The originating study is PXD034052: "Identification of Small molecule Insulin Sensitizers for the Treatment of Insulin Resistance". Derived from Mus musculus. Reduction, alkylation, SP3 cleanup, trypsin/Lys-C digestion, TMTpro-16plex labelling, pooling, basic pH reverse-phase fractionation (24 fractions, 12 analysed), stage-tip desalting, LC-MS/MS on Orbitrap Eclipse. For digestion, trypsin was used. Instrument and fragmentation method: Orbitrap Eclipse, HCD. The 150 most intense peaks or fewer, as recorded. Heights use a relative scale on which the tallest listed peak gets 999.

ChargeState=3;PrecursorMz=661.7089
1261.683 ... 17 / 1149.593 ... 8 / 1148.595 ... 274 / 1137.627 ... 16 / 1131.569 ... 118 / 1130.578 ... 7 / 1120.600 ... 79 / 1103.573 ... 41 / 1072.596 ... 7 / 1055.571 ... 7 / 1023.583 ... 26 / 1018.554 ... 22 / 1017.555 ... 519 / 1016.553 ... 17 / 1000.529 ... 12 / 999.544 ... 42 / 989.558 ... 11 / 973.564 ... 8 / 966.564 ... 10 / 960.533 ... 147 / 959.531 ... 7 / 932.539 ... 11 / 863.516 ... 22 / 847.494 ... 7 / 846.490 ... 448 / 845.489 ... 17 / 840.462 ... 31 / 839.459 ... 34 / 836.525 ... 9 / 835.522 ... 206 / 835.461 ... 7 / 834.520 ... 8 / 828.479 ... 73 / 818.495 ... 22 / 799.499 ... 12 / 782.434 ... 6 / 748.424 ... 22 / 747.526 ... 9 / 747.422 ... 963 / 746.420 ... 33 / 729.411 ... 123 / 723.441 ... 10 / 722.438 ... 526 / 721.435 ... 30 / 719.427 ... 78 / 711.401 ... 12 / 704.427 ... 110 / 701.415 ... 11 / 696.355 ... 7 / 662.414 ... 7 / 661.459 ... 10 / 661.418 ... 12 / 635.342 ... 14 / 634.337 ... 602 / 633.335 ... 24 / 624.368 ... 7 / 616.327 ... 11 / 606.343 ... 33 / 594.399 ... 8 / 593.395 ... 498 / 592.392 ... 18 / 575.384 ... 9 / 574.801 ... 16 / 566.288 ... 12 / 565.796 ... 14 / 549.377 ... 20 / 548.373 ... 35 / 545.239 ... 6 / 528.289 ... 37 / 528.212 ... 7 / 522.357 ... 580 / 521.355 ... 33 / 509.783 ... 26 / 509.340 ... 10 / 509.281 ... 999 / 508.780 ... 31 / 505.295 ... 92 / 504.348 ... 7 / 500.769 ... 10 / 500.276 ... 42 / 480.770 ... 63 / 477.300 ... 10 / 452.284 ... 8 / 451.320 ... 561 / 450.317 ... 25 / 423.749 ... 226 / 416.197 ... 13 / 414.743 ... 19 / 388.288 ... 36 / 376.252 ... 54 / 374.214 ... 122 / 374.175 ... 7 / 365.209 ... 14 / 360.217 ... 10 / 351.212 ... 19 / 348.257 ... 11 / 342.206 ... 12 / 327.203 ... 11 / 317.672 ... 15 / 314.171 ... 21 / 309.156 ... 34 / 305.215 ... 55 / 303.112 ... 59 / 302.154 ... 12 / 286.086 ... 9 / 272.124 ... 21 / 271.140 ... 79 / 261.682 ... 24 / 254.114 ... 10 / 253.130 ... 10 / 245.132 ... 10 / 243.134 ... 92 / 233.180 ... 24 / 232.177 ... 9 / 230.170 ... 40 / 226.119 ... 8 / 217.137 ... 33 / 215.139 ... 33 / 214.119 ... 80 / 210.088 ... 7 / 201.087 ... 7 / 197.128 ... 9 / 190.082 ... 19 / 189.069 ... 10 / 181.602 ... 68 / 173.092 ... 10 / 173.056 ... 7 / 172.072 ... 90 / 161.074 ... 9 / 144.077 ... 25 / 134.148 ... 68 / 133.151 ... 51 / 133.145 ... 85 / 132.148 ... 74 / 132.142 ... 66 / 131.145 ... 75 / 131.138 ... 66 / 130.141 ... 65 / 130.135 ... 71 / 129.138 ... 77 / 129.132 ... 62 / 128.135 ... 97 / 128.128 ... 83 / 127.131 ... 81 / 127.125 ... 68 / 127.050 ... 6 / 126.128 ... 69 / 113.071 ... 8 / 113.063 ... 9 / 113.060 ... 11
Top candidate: [TMTpro]-AEEIVNGMIEAAK[TMTpro]
ID confidence: 99%
Modifications: a TMTpro tag on the N-terminus and a TMTpro tag on K13
Precursor error: +2.3 ppm
Intensity explained: 76%
Bond coverage: 12 of 12
Neutral mass: 1982.105 Da
Assigned peaks: 126.128 reporter, 127.125 reporter, 127.131 reporter, 128.128 reporter, 128.135 reporter, 129.132 reporter, 129.138 reporter, 130.135 reporter, 130.141 reporter, 131.138 reporter, 131.145 reporter, 132.142 reporter, 132.148 reporter, 133.145 reporter, 133.151 reporter, 134.148 reporter, 144.077 int. NG-CO, 161.074 int. GM-CO, 172.072 int. NG, 173.092 int. EA-CO, 189.069 int. GM, 201.087 int. EA, 214.119 int. VN, 215.139 int. EI-CO, 217.137 int. MI-CO, 243.134 int. EI, 245.132 int. MI, 254.114 int. EAA-H2O, 261.682 y2(2+), 271.140 int. VNG, 272.124 int. EAA, 302.154 int. GMI, 303.112 int. NGM, 305.215 whole tag, 314.171 int. IEA, 327.203 int. IVN, 348.257 a1, 374.175 int. MIE, 376.252 b1, 416.197 int. NGMI, 451.320 y1, 477.300 a2, 504.348 y2-H2O, 505.295 b2, 522.357 y2, 575.384 y3-H2O, 593.395 y3, 594.399 y3 isotope, 606.343 a3, 616.327 b3-H2O, 634.337 b3, 635.342 b3 isotope, 704.427 y4-H2O, 719.427 a4, 722.438 y4, 723.441 y4 isotope, 729.411 b4-H2O, 747.422 b4, 748.424 b4 isotope, 818.495 y5-NH3, 828.479 b5-H2O, 835.522 y5, 836.525 y5 isotope, 846.490 b5, 847.494 b5 isotope, 932.539 a6, 960.533 b6, 966.564 y6, 989.558 a7, 999.544 b7-H2O, 1000.529 b7-NH3, 1017.555 b7, 1018.554 b7 isotope, 1023.583 y7, 1120.600 y8-NH3, 1130.578 b8-H2O, 1131.569 b8-NH3, 1137.627 y8, 1148.595 b8, 1149.593 b8 isotope, 1261.683 b9